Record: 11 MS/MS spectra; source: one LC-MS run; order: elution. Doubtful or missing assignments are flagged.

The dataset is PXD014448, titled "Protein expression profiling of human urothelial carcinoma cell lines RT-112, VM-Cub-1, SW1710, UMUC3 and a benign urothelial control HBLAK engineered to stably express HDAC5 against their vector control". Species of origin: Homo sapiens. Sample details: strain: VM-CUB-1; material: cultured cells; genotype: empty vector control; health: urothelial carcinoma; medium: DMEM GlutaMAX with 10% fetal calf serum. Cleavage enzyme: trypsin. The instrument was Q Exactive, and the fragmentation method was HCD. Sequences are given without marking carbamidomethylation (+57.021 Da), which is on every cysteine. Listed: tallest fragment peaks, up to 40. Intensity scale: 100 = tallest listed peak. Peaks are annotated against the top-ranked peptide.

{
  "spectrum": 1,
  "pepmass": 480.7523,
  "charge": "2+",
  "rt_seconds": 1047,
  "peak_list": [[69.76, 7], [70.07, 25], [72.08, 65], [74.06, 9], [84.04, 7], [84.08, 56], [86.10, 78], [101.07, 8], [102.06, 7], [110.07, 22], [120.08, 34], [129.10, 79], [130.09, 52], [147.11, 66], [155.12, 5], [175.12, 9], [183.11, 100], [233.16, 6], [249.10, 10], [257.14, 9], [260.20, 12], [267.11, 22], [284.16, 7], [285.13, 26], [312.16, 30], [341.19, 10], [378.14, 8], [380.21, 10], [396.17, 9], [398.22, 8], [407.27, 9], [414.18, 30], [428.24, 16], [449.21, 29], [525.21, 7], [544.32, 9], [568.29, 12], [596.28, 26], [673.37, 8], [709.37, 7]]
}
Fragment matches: no ion series assigned
Hits: not identified

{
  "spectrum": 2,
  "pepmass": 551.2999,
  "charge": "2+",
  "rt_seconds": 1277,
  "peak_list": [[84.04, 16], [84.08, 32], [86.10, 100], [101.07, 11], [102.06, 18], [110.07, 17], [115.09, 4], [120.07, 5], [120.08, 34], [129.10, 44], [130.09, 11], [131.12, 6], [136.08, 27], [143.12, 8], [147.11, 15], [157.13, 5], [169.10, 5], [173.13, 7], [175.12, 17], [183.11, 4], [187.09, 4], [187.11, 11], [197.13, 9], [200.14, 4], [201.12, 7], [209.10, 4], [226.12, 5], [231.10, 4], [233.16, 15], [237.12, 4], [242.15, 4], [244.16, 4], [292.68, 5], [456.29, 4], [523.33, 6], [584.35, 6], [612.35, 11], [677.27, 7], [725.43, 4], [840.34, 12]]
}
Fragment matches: no ion series assigned
Hits: no peptide assigned

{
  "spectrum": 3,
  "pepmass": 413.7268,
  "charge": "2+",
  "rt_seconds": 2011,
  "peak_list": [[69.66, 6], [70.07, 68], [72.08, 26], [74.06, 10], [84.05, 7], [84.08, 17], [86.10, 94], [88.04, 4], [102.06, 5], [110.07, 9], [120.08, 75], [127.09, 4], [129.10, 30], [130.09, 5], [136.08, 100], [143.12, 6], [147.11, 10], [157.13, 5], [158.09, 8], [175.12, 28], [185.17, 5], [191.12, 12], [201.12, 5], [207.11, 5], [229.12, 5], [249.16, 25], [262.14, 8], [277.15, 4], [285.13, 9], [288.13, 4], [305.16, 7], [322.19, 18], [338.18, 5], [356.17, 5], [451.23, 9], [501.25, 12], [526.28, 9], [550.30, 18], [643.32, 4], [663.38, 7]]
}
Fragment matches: 84.08 -> immonium K-NH3, 86.10 -> immonium L/I, 88.04 -> immonium D, 110.07 -> immonium H, 129.10 -> y1-H2O, 130.09 -> y1-NH3, 147.11 -> y1, 201.12 -> b2, 262.14 -> y2, 305.16 -> y5-NH3^2+, 338.18 -> b3
Hits:
  SIHRADK (prob. 35%)
  anything else (prob. 65%)

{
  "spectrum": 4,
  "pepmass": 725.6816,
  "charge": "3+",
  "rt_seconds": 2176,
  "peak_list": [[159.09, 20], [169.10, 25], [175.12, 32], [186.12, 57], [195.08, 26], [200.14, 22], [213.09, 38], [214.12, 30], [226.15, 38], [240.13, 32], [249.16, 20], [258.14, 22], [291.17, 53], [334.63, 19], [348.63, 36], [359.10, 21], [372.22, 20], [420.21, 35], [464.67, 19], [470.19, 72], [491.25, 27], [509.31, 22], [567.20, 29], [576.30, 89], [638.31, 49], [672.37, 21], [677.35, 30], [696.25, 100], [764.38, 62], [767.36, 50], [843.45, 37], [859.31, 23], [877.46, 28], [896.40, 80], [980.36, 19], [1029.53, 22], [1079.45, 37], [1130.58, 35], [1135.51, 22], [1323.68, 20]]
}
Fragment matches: 359.10 -> b3-H2O, 576.30 -> y6, 677.35 -> y7, 764.38 -> y8, 877.46 -> y9, 1135.51 -> b10, 1323.68 -> y13
Hits:
  DTCYSPKPSVYLSTPSSASK (prob. 90%)
Matched intensity: 19%

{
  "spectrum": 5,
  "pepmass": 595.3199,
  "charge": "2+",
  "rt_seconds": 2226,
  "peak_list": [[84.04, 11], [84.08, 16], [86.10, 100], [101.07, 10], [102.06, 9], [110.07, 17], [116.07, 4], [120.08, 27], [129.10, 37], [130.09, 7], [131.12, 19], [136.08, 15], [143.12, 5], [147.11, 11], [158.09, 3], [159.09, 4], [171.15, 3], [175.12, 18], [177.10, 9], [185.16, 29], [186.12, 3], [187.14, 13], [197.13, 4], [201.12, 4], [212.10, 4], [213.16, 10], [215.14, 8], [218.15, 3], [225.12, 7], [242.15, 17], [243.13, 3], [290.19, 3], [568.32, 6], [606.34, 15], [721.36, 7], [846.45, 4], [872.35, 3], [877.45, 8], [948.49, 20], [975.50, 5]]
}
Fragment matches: 84.04 -> immonium Q-NH3, 84.08 -> immonium K-NH3, 86.10 -> immonium L/I, 101.07 -> a1, 110.07 -> immonium H, 129.10 -> y1-H2O, 130.09 -> y1-NH3, 136.08 -> immonium Y, 147.11 -> y1, 225.12 -> b2-NH3, 242.15 -> b2, 877.45 -> y7, 948.49 -> y8
Hits:
  QLAKYQSHSK (prob. 90%)
Matched intensity: 55%

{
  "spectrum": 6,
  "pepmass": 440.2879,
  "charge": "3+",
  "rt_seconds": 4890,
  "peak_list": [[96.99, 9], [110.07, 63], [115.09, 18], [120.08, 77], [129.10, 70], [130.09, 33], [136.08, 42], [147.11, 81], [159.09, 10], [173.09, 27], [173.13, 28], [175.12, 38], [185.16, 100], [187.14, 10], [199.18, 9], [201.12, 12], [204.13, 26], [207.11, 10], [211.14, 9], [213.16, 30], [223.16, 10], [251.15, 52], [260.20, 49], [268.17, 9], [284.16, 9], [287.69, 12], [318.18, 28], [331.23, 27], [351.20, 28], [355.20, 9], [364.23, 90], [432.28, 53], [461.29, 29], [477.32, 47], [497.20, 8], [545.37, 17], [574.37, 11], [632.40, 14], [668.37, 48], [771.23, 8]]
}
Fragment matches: 110.07 -> immonium H, 129.10 -> y1-H2O, 130.09 -> y1-NH3, 147.11 -> y1, 173.09 -> internal-TA, 173.13 -> internal-LS-CO, 199.18 -> a2, 201.12 -> internal-LS, 211.14 -> internal-LP, 223.16 -> internal-LH-CO, 251.15 -> internal-LH, 260.20 -> y2, 287.69 -> b5^2+, 331.23 -> y3, 364.23 -> b3, 432.28 -> y4, 461.29 -> internal-LHLP, 477.32 -> b4, 545.37 -> y5, 574.37 -> b5, 632.40 -> y6
Hits:
  LLHLPLSLTALK (prob. 99%)
Matched intensity: 59%

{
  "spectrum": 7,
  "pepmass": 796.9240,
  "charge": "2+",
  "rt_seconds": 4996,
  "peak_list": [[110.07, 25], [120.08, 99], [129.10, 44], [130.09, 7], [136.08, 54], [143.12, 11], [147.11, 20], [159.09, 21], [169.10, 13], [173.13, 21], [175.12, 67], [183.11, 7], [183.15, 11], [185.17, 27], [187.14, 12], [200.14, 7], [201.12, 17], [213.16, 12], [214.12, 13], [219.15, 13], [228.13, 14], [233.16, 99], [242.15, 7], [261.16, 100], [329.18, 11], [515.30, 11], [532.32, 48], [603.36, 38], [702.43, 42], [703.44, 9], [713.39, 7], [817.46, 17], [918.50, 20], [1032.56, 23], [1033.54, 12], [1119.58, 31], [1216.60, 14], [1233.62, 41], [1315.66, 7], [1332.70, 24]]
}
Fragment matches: 120.08 -> immonium F, 169.10 -> internal-AP, 175.12 -> y1, 214.12 -> internal-VN, 233.16 -> a2, 261.16 -> b2, 515.30 -> y4-NH3, 532.32 -> y4, 603.36 -> y5, 702.43 -> y6, 817.46 -> y7, 918.50 -> y8, 1032.56 -> y9, 1119.58 -> y10, 1216.60 -> y11-NH3, 1233.62 -> y11, 1315.66 -> y12-NH3, 1332.70 -> y12
Hits:
  IFVNSNTDVAPFLR (prob. 99%)
Matched intensity: 66%

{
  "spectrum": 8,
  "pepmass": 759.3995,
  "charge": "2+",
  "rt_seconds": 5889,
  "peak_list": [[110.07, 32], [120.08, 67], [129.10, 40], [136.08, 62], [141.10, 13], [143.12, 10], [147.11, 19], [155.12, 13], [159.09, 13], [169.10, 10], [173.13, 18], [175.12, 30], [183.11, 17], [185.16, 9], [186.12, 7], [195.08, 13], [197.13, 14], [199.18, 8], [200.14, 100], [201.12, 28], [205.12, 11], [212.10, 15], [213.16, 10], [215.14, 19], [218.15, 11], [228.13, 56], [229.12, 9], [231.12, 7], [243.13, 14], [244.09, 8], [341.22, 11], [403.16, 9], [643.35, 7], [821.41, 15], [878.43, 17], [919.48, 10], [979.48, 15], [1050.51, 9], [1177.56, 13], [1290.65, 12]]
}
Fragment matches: 129.10 -> y1-H2O, 147.11 -> y1, 200.14 -> a2, 201.12 -> y2-NH3, 218.15 -> y2, 228.13 -> b2, 341.22 -> b3, 403.16 -> internal-LCE, 1290.65 -> y11
Hits:
  NILEESLCELVAK (prob. 90%)
Matched intensity: 36%

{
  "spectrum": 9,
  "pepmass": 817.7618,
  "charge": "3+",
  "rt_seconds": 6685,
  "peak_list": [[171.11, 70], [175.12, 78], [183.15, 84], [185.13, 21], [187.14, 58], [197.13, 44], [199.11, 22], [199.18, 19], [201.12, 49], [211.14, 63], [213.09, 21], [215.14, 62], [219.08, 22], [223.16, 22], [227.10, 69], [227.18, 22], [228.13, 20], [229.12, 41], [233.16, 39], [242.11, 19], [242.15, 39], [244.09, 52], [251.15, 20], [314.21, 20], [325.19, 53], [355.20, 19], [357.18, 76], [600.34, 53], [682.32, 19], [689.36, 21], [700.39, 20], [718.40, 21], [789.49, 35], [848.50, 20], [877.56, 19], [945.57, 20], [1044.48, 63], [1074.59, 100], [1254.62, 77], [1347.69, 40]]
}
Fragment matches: 171.11 -> b2, 197.13 -> y3^2+, 242.15 -> b3, 682.32 -> y5, 1044.48 -> y8, 1254.62 -> y10
Hits:
  GIASLTAASTPLNPLSFQCEFVK (prob. 90%)
Matched intensity: 19%

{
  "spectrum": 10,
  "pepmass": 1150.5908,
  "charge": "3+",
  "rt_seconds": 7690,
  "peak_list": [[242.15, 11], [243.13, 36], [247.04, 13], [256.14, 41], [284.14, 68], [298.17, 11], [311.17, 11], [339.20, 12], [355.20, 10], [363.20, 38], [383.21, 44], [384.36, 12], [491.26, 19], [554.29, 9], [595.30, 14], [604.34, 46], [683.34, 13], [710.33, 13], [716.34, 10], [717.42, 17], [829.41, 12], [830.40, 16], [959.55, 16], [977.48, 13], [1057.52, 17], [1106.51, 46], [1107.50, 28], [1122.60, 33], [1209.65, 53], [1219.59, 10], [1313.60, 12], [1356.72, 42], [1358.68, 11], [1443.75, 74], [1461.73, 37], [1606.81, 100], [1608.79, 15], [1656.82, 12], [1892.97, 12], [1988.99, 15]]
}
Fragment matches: 242.15 -> internal-LQ, 243.13 -> b2, 256.14 -> internal-PW-CO, 284.14 -> internal-PW, 355.20 -> internal-PEK, 363.20 -> y3, 383.21 -> internal-PWV, 491.26 -> y4, 554.29 -> internal-PEKQA, 604.34 -> y5, 683.34 -> internal-PEKQAE, 717.42 -> y6, 959.55 -> y8, 1122.60 -> y9, 1209.65 -> y10, 1356.72 -> y11, 1443.75 -> y12, 1461.73 -> b12, 1606.81 -> y13, 1988.99 -> y16
Hits:
  EILPEKQAEFFEPWVYSFSYELILQSTR (prob. 90%)
Matched intensity: 71%

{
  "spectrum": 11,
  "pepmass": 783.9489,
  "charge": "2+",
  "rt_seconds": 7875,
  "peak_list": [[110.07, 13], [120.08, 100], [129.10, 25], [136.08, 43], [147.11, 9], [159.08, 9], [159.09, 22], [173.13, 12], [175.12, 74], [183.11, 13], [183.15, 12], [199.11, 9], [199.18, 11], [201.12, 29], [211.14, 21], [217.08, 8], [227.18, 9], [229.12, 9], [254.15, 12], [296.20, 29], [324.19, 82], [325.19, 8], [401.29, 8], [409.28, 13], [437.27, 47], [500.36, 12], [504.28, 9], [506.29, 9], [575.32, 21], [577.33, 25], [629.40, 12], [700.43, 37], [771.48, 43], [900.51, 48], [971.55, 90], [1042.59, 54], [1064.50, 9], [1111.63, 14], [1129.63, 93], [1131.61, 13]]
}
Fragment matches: no ion series assigned
Hits: no reliable match